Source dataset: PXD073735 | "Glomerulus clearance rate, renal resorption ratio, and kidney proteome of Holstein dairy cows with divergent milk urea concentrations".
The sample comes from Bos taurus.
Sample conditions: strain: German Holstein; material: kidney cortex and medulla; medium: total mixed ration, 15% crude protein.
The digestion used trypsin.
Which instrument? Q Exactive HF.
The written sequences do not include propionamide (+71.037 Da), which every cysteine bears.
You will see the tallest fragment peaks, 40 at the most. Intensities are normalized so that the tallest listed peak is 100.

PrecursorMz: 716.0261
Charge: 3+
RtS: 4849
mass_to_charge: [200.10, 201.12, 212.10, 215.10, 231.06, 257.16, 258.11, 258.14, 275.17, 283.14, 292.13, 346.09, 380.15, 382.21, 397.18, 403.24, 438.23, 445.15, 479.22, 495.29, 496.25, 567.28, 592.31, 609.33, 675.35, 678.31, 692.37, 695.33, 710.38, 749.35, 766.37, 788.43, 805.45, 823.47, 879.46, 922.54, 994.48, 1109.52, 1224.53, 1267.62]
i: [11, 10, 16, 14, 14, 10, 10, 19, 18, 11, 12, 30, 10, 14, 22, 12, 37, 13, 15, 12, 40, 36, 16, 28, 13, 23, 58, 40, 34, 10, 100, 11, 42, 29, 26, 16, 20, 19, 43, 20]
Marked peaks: 275.17: y2 +QK, 438.23: y3 +Y, 567.28: y4 +E, 695.33: y5 +Q, 766.37: y6 +A, 879.46: y7 +L, 994.48: y8 +D, 1109.52: y9 +D, 1224.53: y10 +D, 212.10: b2 +NP, 397.18: b4 +NA, 496.25: b5 +V, 609.33: b6 +L, 710.38: b7 +T, 823.47: b8 +L, 922.54: b9 +V, 1267.62: b12 +DDD, 257.16: y2-H2O, 258.14: y2-NH3, 678.31: y5-NH3, 749.35: y6-NH3, 380.15: b4-NH3, 479.22: b5-NH3, 592.31: b6-NH3, 692.37: b7-H2O, 805.45: b8-H2O, 200.10: AQ internal, 215.10: VD internal, 231.06: DD internal, 258.11: QE internal, 283.14: PNA internal, 292.13: YQ internal, 346.09: DDD internal, 382.21: PNAV internal, 445.15: VDDD internal, 495.29: PNAVL internal
Best hit: NPNAVLTLVDDDLAQEYQK
Conf.: very high, 99%
Formula: C93H148N24O34; Mass error: -1.2 ppm; Matched intensity: 95%; Taxon: Bos taurus; Measured neutral mass: 2145.056 Da; Stretches of unproven order: N1-P2, N3-A4, Q18-K19